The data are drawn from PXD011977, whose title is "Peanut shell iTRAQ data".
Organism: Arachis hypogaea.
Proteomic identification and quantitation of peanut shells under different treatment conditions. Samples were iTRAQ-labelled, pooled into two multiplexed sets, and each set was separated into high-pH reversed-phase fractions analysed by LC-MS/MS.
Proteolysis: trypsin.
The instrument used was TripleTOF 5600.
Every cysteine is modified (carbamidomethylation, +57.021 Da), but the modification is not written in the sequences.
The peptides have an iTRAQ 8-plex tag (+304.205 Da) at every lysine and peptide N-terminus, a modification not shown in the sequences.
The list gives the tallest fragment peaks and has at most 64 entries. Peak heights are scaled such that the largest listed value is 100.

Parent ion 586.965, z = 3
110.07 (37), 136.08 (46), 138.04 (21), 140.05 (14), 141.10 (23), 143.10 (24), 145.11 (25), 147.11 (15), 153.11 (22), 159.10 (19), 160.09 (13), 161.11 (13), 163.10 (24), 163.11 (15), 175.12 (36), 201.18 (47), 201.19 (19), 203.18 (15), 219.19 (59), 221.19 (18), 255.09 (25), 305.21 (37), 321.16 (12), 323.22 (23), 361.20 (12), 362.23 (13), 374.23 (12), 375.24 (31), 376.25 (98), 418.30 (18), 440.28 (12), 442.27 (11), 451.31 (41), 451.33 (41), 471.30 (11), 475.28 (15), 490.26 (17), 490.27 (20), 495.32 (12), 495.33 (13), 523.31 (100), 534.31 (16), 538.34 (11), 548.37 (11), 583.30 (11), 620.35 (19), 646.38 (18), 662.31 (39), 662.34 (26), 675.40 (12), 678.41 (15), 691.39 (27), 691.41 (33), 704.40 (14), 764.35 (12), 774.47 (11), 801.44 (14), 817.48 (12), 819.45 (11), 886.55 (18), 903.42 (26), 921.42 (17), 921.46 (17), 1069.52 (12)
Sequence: AFPAFGTTGDDVTR
ID confidence: 0.99
Elemental formula: C71[13C]7H119N20[15N]O25
Calculated mass: 1757.8891 Da
Backbone bonds with an ion: 8 of 13
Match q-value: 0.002
Precursor neutral mass: 1757.873 Da
Peak assignments: b2 523.31; b1 376.25; y6 662.31; tag ion 305.21; y1 175.12; b4 691.41; y3 375.24; y9-H2O 903.42; y9 921.42; y4 490.26; a2 495.32